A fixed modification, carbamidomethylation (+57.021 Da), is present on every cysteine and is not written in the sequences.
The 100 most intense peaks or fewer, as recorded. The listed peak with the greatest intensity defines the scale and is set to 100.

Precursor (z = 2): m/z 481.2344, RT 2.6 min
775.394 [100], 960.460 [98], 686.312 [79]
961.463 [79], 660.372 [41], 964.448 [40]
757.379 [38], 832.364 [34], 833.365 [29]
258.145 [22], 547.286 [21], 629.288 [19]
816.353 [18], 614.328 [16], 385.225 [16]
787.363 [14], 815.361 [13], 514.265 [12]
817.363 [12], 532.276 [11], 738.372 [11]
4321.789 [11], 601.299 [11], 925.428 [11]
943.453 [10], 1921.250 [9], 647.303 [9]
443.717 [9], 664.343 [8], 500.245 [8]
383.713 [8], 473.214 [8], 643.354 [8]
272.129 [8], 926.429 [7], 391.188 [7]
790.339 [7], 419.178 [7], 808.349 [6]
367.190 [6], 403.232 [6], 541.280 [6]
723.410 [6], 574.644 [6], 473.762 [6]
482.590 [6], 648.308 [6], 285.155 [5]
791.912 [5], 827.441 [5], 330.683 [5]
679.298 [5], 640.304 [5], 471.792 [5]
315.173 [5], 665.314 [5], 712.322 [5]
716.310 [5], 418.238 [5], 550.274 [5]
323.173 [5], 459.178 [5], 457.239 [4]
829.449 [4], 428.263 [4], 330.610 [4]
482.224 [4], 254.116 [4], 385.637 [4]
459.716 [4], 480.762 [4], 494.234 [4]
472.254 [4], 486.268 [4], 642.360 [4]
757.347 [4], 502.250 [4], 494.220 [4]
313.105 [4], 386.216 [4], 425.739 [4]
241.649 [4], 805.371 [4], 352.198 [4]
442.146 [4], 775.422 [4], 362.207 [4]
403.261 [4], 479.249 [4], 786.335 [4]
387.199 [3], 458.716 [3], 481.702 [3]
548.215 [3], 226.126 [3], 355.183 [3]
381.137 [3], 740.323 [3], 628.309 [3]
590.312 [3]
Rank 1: GEDIRDEK 99%
Modifications: none
Monoisotopic mass: 960.4512 Da
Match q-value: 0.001
Peak identities: 391.188 is y3, 547.286 is y4, 660.372 is y5, 330.683 is y5(2+), 775.394 is y6, 686.312 is b6, 815.361 is b7, 258.145 is y2-18, 642.360 is y5-18, 643.354 is y5-17, 757.379 is y6-18, 443.717 is y7-18(2+), 787.363 is a7, 961.463 is parent, 500.245 is DIRD internal, 514.265 is EDIR internal

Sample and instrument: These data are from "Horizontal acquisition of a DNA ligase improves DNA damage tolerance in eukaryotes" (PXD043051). Origin (species): Adineta vaga. Sample conditions: material: whole animal soluble protein extract. Digestion enzyme: trypsin. Acquired on timsTOF Pro.